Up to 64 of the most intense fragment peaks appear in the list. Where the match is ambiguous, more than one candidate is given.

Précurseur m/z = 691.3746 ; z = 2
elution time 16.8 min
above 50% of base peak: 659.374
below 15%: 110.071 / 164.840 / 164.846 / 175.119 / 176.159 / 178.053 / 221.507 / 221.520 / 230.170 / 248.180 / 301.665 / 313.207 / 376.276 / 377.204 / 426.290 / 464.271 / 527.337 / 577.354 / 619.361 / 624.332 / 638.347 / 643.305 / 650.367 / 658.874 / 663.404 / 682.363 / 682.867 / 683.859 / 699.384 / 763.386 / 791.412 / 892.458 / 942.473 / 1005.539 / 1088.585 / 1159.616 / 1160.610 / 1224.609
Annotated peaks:
ion	m/z
precursor-64^2	659.374
intact tag	230.170
y1	376.276
y3	619.361
y5	791.412
b1	377.204
y7	1005.539
b5-64	699.384
precursor-17^2	682.867
precursor-18^2	682.363
y6	892.458
b2-64	426.290
b3-64	527.337
b5	763.386
b7-64	942.473
Likeliest peptide: [TMT6plex]-M[Oxidation]LTGDNEK[TMT6plex], 85%; alternatively something else, 15%
Molecular formula: C52[13C]8H102N12[15N]2O20S
Calculated monoisotopic mass: 1380.7325 Da
Error: +1.6 ppm
Intensity explained: 72%
From protein: Copper-translocating P-type ATPase (DQK91_18385, A0A6M4XHI9)
Organism: Oceanidesulfovibrio marinus
Measured neutral mass: 1380.735 Da
Order not fixed by the main ion series: G4-D5, N6-E7

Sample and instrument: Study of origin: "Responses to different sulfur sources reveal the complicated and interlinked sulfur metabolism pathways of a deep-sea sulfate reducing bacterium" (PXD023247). The sample under study is from Oceanidesulfovibrio marinus. Sample conditions: run type: fraction series; strain: CS1; material: cells. The digest was prepared with trypsin. For these measurements the instrument was Q Exactive Plus and fragmentation was done by HCD.